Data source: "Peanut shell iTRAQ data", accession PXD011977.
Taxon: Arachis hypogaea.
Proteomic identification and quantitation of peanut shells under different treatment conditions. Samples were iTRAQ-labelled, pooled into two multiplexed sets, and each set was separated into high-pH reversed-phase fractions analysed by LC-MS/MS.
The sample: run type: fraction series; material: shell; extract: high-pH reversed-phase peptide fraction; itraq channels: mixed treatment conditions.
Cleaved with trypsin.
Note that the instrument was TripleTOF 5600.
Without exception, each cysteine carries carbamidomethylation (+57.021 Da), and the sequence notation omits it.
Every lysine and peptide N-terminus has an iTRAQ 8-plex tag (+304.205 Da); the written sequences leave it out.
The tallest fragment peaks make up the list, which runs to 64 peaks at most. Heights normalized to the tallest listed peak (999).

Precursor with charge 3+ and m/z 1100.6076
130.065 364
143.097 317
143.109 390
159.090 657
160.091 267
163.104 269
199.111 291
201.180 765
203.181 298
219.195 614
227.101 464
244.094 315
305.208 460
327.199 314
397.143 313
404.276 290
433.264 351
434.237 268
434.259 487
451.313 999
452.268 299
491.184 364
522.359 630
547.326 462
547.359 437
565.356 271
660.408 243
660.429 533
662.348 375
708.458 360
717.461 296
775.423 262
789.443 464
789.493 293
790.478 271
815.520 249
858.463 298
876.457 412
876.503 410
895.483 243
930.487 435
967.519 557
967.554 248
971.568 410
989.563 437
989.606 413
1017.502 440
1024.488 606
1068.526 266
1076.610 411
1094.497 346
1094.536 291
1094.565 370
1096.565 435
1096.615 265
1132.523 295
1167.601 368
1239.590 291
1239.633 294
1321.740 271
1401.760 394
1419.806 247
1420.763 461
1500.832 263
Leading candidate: ELLESISNQTVDSWLLAEGSDSVAK
Assignment confidence: high, 90%
Close rivals: none
Mods: only the fixed ones
Formula: C130[13C]14H235N35[15N]2O50
Calculated monoisotopic mass: 3298.7394 Da
Precursor mass error: +18.7 ppm
From protein: CS domain-containing protein (Ahy_Scaffold1g107405, A0A444WVV2)
Protein's organism: Arachis hypogaea
Measured neutral mass: 3298.801 Da
Peak labels: 451.313 is y1 +K, 522.359 is y2 +A, 708.458 is y4 +SV, 967.519 is y7 +GSD, 1096.565 is y8 +E, 1167.601 is y9 +A, 434.259 is b1 +E, 660.429 is b3 +LL, 876.503 is b5 +ES, 989.563 is b6 +I, 1076.610 is b7 +S, 971.568 is b6-H2O, 1401.760 is b10-H2O, 1500.832 is b11-H2O, 1094.565 is prec-H2O+++, 159.090 is imm W